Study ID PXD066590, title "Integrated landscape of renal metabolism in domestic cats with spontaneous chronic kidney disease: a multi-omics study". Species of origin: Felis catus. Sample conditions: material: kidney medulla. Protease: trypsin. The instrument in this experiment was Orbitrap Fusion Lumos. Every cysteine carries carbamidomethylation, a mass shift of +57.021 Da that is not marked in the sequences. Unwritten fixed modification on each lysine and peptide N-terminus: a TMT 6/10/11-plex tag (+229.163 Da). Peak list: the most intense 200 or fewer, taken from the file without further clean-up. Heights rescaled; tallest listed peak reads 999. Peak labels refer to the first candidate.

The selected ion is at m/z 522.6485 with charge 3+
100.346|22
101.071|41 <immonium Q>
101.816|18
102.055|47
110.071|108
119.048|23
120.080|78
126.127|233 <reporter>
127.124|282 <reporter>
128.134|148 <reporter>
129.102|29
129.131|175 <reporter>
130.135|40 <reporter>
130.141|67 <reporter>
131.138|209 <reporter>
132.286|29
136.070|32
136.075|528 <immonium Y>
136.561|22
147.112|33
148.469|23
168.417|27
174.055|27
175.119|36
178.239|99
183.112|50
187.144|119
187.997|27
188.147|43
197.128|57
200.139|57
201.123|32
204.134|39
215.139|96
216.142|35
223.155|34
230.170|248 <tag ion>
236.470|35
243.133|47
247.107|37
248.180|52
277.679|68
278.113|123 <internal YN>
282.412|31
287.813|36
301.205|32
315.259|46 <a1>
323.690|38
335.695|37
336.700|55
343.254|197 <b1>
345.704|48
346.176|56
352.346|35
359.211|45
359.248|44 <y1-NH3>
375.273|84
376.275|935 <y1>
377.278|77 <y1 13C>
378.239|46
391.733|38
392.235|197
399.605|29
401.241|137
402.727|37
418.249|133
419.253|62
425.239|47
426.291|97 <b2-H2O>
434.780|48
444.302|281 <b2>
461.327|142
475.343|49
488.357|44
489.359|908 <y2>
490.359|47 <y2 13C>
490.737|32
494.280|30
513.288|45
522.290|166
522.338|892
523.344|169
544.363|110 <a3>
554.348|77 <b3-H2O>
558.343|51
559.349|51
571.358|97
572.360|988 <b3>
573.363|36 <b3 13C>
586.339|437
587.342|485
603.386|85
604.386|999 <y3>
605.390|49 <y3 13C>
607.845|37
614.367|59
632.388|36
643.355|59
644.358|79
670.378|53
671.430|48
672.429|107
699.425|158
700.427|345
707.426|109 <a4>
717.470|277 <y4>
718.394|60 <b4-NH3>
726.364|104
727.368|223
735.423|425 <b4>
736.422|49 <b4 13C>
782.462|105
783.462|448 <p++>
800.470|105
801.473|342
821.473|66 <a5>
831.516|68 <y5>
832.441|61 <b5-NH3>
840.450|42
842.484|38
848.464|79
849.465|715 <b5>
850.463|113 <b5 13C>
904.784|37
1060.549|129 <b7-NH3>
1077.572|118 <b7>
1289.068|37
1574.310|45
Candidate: LTQYNIDIK (99%)
Modifications: only the fixed ones
Formula: C66[13C]8H122N14[15N]2O20
Mass error: +0.4 ppm
Share of listed intensity explained: 56%
Bond coverage: 8 of 8
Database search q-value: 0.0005
Source protein: Inter-alpha-trypsin inhibitor heavy chain H1 (ITIH1, A0ABI8AD18)
Protein positions: 171-179
Observed mass: 1564.924 Da
Order taken from the database: none